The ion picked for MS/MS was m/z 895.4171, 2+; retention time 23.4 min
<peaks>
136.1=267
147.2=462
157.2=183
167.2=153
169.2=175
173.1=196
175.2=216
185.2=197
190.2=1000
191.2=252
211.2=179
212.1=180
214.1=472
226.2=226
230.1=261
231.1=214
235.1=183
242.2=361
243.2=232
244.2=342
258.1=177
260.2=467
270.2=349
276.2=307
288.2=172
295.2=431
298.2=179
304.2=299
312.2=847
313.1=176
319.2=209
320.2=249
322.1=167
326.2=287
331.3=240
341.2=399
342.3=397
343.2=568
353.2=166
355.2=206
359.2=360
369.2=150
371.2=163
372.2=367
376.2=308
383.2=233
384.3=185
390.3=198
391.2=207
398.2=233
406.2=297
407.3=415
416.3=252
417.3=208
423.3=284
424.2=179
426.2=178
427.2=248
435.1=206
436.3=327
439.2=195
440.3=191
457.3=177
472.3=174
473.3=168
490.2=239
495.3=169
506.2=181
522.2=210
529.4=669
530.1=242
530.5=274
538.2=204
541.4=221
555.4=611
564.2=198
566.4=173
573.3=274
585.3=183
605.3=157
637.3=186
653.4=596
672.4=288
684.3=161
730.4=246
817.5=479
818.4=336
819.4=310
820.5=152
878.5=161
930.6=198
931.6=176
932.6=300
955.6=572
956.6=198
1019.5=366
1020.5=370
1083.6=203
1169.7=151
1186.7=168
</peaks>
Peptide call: [+42.0106]-M[+15.9949]EGGDGPSAISSNPTAIK
Posterior probability: 99%
Lower-ranked matches: nothing close
Mods: acetylation on the N-terminus and oxidation on M1
Chemical formula: C73H120N20O30S
Calculated mass: 1788.8200 Da
Explained intensity: 19%
Bonds covered: 11 of 17
Organism: Apis mellifera
Peak identities: y1 147.2, y2 260.2, y3 331.3, y5 529.4, y7 730.4, y8 817.5, y9 930.6, b1 190.2, b2 319.2, b3 376.2, b6 605.3, y2-H2O 242.2, b5-H2O 530.1, b7-H2O 684.3

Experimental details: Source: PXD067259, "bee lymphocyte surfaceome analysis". Biological source: Apis mellifera. The study maps the cell surface proteome (surfaceome) of honey bee hemocytes to catalogue proteins that mediate immune cell interactions. Hemocytes were shaved with trypsin to release surface peptides, which were analysed by shotgun proteomics alongside transcriptomics. Conditions of this sample: material: hemocytes; extract: cell-surface tryptic shaving peptides. Digested with trypsin. MS2 spectra: HCD, acquired on Orbitrap Exploris 240. Fragment masses are of low resolution, good to about 0.5 m/z.